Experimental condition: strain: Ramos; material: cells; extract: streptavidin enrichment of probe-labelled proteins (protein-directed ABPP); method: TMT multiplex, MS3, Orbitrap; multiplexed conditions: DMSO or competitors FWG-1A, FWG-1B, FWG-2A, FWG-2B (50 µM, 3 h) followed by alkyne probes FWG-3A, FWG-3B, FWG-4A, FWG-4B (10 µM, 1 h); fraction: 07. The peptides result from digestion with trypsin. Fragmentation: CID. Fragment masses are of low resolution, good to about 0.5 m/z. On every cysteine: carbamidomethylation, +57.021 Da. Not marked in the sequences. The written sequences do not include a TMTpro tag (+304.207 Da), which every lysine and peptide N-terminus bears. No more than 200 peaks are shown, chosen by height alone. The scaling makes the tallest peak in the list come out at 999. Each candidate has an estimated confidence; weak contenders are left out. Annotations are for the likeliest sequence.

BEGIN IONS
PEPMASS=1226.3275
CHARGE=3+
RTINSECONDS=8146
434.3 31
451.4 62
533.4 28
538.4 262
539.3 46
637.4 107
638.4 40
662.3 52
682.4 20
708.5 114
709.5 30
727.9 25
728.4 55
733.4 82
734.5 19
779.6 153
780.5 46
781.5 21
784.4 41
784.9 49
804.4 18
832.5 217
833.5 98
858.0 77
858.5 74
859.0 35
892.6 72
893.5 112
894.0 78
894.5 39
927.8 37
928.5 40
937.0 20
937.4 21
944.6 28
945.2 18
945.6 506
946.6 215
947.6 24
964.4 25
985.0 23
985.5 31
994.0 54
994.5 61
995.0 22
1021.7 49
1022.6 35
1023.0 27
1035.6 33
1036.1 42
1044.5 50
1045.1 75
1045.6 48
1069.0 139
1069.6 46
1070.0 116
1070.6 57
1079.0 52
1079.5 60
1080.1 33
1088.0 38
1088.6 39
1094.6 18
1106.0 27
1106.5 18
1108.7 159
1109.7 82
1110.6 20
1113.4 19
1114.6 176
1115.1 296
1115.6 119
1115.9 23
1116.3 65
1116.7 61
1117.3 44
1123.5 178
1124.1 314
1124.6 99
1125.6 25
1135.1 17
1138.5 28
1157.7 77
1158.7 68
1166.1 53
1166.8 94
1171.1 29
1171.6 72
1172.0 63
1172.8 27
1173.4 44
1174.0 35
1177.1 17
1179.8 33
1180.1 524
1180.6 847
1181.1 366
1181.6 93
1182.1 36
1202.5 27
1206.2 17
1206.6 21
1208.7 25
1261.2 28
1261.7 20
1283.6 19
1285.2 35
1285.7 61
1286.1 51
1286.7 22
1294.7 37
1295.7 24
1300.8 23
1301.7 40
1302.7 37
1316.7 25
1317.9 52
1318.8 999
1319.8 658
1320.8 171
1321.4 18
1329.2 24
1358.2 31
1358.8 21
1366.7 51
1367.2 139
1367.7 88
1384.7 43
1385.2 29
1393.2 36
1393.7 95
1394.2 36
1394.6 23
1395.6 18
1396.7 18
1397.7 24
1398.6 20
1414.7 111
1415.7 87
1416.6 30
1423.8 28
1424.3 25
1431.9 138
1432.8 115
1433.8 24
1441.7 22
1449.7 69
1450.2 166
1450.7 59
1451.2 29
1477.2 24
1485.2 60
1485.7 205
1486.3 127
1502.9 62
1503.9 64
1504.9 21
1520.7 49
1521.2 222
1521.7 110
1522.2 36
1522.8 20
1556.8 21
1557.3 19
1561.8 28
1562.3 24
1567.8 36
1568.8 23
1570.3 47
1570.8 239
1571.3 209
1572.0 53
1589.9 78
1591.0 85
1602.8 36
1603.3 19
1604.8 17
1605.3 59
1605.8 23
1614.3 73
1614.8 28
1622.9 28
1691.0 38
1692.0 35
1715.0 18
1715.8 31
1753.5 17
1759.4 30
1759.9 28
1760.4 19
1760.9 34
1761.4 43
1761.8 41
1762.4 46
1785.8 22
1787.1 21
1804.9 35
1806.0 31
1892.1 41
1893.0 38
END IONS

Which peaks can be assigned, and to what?
y10	1318.8
y10 M+1	1319.8
b19^2+	1180.1
b6	945.6
y2	538.4
b27^2+	1570.8
b26^2+	1521.2
b5	832.5
b25^2+	1485.7
b18^2+	1123.5
b18-18^2+	1114.6
b24^2+	1450.2
y8	1108.7
y5	779.6
y11	1431.9
y11 M+1	1432.8
y4	708.5
b13^2+	893.5
y3	637.4
b5 M+1	833.5
b23^2+	1393.7
y13 M+1	1591.0
b4	733.4
y8 M+1	1109.7
y13	1589.9
b8	1157.7
y6	892.6
b8 M+1	1158.7
y12 M+1	1503.9
y12	1502.9
y1	451.4
b3	662.3
y7	1021.7
y2 M+1	539.3
y5 M+1	780.5
y16	1892.1
y3 M+1	638.4
y14	1691.0
y16 M+1	1893.0
b9	1294.7
b11	1567.8
y14 M+1	1692.0
y7 M+1	1022.6
y4 M+1	709.5
b2	533.4
b9 M+1	1295.7
b11 M+1	1568.8
y10-18	1300.8
b4 M+1	734.5
b12	1715.0

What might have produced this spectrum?
EVEAVIPDHCIFASNTSALPISEIAAVSK - high, 99%

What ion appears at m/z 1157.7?
m/z 1157.7 is identified as b8, representing the first 8 residues (EVEAVIPD), charge 1+.

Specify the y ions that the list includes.
y1, y2, y3, y4, y5, y6, y7, y8, y10, y11, y12, y13, y14 and y16.